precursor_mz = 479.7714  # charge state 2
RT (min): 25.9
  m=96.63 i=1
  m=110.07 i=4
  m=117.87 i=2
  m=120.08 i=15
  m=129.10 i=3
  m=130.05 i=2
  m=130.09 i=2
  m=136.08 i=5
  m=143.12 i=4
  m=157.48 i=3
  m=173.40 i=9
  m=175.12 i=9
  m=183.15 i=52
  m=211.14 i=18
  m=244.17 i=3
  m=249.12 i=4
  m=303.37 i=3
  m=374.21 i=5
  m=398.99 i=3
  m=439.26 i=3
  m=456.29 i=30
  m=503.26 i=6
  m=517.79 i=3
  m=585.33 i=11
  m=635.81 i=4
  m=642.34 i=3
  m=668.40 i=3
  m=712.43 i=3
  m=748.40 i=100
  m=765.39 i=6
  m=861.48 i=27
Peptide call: PIYEPIAR, 0.99
Modifications: none
Matched intensity: 74%
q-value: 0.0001
Termini: one end was not made by the enzyme
Order not fixed by the main ion series: P5-A7
Peak assignments: 136.08 is Y immonium, 175.12 is y1, 183.15 is a2, 211.14 is b2, 374.21 is b3, 456.29 is y4, 585.33 is y5, 748.40 is y6, 861.48 is y7

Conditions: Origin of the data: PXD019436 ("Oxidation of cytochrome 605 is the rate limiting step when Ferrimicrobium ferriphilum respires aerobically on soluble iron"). The sample is from Ferrimicrobium acidiphilum DSM 19497. Conditions of this sample: strain: DSM 19497; material: cells. Digestion enzyme: trypsin. Data were collected with HCD fragmentation on Orbitrap Fusion.